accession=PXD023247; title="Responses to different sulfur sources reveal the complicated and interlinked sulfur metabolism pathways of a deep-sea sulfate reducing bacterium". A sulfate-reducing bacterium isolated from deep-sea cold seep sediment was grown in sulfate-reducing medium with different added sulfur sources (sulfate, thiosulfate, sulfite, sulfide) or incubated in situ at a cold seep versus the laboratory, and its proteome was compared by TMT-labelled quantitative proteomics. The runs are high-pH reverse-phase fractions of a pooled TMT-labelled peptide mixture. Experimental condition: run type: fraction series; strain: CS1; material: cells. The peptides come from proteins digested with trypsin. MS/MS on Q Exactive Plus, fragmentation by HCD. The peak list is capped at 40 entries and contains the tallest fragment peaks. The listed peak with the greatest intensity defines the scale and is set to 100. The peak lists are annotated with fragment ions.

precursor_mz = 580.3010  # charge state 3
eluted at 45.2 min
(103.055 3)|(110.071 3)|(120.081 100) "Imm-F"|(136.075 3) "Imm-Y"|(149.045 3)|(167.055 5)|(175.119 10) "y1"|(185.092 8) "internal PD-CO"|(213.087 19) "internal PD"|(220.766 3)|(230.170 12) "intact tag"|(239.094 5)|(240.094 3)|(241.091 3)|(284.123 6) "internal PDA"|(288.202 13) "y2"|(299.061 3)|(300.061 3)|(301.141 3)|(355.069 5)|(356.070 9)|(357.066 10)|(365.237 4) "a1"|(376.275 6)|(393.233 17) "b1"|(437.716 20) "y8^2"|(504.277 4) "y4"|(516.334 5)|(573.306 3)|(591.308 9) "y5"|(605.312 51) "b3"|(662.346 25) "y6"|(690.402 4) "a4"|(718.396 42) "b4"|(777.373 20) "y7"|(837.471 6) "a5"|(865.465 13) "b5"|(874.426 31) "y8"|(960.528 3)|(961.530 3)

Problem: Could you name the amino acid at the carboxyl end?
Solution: Arginine, written R.

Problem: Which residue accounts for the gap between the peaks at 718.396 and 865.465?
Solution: Taking the difference yields 147.069, in agreement with phenylalanine (F), residue mass 147.068.

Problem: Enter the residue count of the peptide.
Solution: Number of residues: 13.

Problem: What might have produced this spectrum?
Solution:
  (tmt)-YPDLFPDASSEIR (prob. 0.99)

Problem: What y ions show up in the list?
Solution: y1, y2, y4, y5, y6, y7 and y8.

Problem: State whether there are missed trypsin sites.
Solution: None were missed.

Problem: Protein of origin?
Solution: Probable nicotinate-nucleotide adenylyltransferase (nadD, A0A6P1ZIG3), residues 178 to 190.

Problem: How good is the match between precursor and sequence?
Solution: m/z calculated: 580.2998. Resulting error: +2.0 ppm.